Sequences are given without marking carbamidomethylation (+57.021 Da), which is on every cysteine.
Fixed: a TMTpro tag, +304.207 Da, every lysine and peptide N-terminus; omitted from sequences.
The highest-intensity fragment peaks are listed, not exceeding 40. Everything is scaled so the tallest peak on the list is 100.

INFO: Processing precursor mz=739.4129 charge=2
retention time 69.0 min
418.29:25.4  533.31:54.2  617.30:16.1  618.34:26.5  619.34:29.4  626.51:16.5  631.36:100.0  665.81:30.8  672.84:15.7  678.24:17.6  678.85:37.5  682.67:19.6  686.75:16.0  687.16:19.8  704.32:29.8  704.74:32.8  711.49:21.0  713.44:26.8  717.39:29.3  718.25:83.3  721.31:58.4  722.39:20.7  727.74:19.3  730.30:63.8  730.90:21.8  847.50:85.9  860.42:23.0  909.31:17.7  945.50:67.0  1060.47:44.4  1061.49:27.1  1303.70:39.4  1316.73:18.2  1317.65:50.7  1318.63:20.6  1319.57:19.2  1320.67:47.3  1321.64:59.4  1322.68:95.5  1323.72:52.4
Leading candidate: IDAQDLTLER
Conf.: 99%
Competing matches: none
Calculated mass: 1476.8109 Da; Matched intensity: 34%; Backbone bonds with an ion: 4 of 9; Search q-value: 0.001; Protein: Acetolactate synthase large subunit (KY5_2907c, A0A291Q8W4); Protein positions: 376-385; Species: Streptomyces formicae
Marked peaks: [(631.36, "y5"), (945.50, "y8"), (1060.47, "y9"), (418.29, "b1"), (533.31, "b2"), (847.50, "b5"), (1303.70, "b9"), (704.32, "a4"), (730.30, "parent-H2O²⁺")]

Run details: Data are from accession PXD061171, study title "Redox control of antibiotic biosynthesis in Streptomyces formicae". Species: Streptomyces formicae. Experimental condition: material: whole-cell biomass; medium: SFM agar; time: 5 days growth. Peptides were produced with trypsin as the protease. The mass spectrometer used was Orbitrap Eclipse, with CID as the fragmentation method. Low-resolution MS/MS; allow 0.5 m/z on fragment masses.